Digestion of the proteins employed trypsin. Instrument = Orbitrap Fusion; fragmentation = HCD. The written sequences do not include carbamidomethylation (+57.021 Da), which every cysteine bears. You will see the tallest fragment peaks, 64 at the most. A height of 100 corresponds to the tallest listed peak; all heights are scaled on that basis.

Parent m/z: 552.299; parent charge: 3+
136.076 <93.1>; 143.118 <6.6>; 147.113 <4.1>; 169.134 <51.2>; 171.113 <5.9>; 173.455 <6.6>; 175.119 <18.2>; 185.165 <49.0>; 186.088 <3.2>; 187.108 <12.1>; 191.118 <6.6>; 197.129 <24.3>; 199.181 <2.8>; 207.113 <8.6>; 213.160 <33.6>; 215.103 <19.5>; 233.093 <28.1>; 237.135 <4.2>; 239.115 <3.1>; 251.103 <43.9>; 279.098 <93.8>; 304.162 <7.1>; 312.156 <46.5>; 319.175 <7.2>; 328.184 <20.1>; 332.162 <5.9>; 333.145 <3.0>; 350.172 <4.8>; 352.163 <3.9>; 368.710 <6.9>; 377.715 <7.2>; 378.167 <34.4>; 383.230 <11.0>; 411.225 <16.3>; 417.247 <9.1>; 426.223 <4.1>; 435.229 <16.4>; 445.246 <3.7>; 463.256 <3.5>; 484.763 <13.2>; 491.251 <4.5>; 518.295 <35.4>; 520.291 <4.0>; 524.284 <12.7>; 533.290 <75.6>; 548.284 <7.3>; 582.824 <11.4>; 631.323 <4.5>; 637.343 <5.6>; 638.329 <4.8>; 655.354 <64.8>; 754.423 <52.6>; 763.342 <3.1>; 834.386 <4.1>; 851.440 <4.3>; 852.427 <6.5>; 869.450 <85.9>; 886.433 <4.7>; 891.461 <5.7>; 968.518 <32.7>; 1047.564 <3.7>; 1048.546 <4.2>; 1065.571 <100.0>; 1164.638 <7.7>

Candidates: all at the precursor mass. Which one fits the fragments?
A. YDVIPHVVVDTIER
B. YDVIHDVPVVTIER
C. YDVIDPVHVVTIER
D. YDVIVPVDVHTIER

YDVIVPVDVHTIER, option D.

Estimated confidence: 99%
Explained peaks: y1 175.119, y2 304.162, y3 417.247, y4 518.295, y5 655.354, y5++ 328.184, y6 754.423, y6++ 377.715, y7 869.450, y7++ 435.229, y8 968.518, y8++ 484.763, y9 1065.571, y9++ 533.290, y10 1164.638, y10++ 582.824, b2 279.098, b3 378.167, b4 491.251, y5-H2O 637.343, y5-NH3 638.329, y5-H2O++ 319.175, y6-H2O++ 368.710, y7-H2O 851.440, y7-NH3 852.427, y7-H2O++ 426.223, y9-H2O 1047.564, y9-NH3 1048.546, y9-H2O++ 524.284, a2 251.103, a3 350.172, a4 463.256, int(VP-CO) 169.134, int(VI-CO) 185.165, int(DV-CO) 187.108, int(VP) 197.129, int(VI) 213.160, int(DV) 215.103, int(VH) 237.135, int(HT) 239.115, int(PVD) 312.156, int(DVH) 352.163, int(VPVD) 411.225, int(PVDVH) 548.284, imm. Y 136.076